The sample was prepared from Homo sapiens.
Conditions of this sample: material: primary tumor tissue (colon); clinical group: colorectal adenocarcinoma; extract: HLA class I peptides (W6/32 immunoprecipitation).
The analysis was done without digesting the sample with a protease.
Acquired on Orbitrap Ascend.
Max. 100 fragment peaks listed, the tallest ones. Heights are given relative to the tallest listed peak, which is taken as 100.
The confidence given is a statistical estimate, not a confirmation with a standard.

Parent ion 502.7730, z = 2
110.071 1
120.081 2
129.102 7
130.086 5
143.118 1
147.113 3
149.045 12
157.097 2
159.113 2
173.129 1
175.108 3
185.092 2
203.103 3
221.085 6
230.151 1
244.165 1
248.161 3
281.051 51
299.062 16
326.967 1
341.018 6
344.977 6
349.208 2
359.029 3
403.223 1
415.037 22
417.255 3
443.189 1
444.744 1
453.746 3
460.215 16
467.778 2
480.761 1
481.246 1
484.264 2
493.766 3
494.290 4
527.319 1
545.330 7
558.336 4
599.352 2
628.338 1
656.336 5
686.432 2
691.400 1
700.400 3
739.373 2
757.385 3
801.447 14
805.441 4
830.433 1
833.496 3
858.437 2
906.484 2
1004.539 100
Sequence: RSTDPVTTK
Estimated confidence: 0.99
Molecular formula: C41H73N13O16 | Precursor error: +1.6 ppm | Matched intensity: 46% | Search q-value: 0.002 | Protein match: Protein PRRC2C (PRRC2C, Q9Y520) | Organism: Homo sapiens | Measured neutral mass: 1003.531 Da
Peak assignments:
129.102 → y1-H2O
130.086 → y1-NH3
147.113 → y1
230.151 → y2-H2O
248.161 → y2
349.208 → y3
443.189 → b4-NH3
460.215 → b4
493.766 → prec-H2O++
527.319 → y5-H2O
545.330 → y5
628.338 → a6
656.336 → b6
739.373 → b7-H2O
757.385 → b7
830.433 → y8-H2O
858.437 → b8
1004.539 → prec